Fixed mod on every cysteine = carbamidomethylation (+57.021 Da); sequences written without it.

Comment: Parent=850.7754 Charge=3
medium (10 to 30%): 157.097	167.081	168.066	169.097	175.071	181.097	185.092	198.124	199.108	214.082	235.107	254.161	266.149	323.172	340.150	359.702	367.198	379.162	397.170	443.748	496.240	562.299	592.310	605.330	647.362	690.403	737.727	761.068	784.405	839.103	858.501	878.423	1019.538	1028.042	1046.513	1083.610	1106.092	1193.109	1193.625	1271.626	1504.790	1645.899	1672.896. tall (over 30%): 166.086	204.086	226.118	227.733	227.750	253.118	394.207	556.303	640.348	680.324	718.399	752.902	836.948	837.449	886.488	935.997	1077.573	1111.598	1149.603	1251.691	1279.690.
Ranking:
  RPPPAQAPAPQPAPQPAPTPSVGSSF [0.98]
Modified residues: none; Molecular formula: C115H176N32O34; Precursor error: +0.7 ppm; Share of listed intensity explained: 84%; Specificity: one end was not made by the enzyme; Order not fixed by the main ion series: R1-P2, P3-Q6, P8-A9, P10-Q11, P12-A13, P14-Q15, P16-A17, P18-T19, P20-S21
Peak labels: 226.118 is int. PQ | 886.488 is b9 | 253.118 is y2 | 1111.598 is b11 | 1279.690 is b13 | 166.086 is y1 | 935.997 is b19(2+) | 640.348 is b13(2+) | 394.207 is int. PPAQ | 680.324 is y7 | 837.449 is b17(2+) iso1 | 556.303 is b11(2+) | 1077.573 is b22(2+) | 1251.691 is a13 | 718.399 is b7 | 836.948 is b17(2+) | 1149.603 is b24(2+) | 752.902 is b15(2+) | 1028.042 is b21(2+) | 169.097 is int. PA | 1083.610 is a11 | 1504.790 is b15 | 235.107 is y2-H2O | 266.149 is int. PPA | 1106.092 is b23(2+) | 878.423 is y9 | 254.161 is b2 | 367.198 is int. PAPT | 397.170 is y4 | 379.162 is y4-H2O | 562.299 is int. PPPAQA | 592.310 is int. PQPAPT | 496.240 is y5 | 185.092 is int. PS | 167.081 is int. PS-H2O | 199.108 is int. PT | 690.403 is a7 | 1271.626 is y13 | 1046.513 is y11 | 323.172 is int. PQP | 198.124 is int. PQ-CO | 1672.896 is b17 | 1193.109 is b25(2+) | 181.097 is int. PT-H2O | 175.071 is int. SS | 340.150 is y3 | 443.748 is b9(2+) | 647.362 is b6 | 359.702 is b7(2+) | 157.097 is int. VG

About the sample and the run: The digestion used trypsin. The peptide ions were fragmented by HCD.